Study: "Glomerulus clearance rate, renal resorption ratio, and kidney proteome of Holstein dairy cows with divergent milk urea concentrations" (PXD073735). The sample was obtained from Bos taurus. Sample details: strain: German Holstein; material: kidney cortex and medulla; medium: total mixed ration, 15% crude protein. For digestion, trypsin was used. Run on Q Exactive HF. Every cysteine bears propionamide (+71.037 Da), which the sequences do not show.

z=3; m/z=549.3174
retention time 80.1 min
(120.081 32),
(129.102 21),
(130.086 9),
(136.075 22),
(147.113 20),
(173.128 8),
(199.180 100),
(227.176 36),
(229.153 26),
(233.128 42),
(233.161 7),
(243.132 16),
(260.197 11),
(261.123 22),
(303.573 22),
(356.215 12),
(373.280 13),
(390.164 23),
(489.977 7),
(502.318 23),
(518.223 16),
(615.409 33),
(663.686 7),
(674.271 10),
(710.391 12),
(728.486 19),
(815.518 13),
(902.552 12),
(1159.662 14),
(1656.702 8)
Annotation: 147.113 is y1 +K; 260.197 is y2 +I; 373.280 is y3 +L; 502.318 is y4 +E; 615.409 is y5 +L; 728.486 is y6 +L; 815.518 is y7 +S; 902.552 is y8 +S; 1159.662 is y10 +EQ; 710.391 is y12^2+ +PY; 227.176 is b2 +LL; 129.102 is y1-18; 130.086 is y1-17; 199.180 is a2; 233.128 is int PY-28; 243.132 is int LE; 261.123 is int PY; 356.215 is int LLE; 390.164 is int PYE; 518.223 is int PYEQ; 136.075 is immonium Y
Matches:
#1 LLPYEQSSLLELIK	99%
Modified residues: none
Molecular formula: C77H128N16O23
Mass error: -2.1 ppm
Share of listed intensity explained: 79%
Bonds covered: 10 of 13
Source protein: WASH complex subunit 4 (WASHC4, A0A3Q1MJ20)
Neutral mass: 1644.930 Da
Residues whose order the peaks leave open: P3-Y4, E5-Q6